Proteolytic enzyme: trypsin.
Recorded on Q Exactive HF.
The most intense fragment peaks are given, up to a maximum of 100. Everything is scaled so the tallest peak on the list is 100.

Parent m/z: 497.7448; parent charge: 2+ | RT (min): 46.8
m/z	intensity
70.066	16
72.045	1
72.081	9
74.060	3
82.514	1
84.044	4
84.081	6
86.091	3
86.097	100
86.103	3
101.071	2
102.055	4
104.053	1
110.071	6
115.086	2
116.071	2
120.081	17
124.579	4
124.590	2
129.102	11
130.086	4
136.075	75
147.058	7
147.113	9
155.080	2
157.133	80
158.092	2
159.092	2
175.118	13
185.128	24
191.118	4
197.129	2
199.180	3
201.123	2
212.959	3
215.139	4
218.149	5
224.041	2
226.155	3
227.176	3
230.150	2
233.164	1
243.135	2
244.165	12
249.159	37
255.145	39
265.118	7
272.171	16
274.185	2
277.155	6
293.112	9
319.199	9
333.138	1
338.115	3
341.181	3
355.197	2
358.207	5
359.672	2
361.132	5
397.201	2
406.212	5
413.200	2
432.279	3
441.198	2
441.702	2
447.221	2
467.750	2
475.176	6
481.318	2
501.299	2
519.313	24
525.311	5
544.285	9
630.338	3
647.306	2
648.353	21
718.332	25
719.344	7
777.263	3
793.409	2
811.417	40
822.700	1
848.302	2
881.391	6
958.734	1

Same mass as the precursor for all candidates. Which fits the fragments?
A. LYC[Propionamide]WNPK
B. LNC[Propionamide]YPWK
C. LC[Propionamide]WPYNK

Choose A, LYC[Propionamide]WNPK. Ion matches (b and y): 9 for A, 3 for B and 3 for C.

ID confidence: 99%
Peak labels: 147.113 y1; 244.165 y2; 358.207 y3; 544.285 y4; 718.332 y5; 359.672 y5 2+; 881.391 y6; 441.198 y6 2+; 277.155 b2; 129.102 y1-H2O; 130.086 y1-NH3; 226.155 y2-H2O; 341.181 y3-NH3; 249.159 a2; 475.176 internal C[Propionamide]WN; 70.066 imm P; 84.081 imm K-NH3; 86.097 imm L/I; 136.075 imm Y; 159.092 imm W; 441.702 y6 2+ iso1
Probably mixed in: ALYESLTAK, charge 2, m/z 498.27; its peaks: 185.128 b2; 218.149 y2; 319.199 y3; 432.279 y4; 519.313 y5; 648.353 y6; 811.417 y7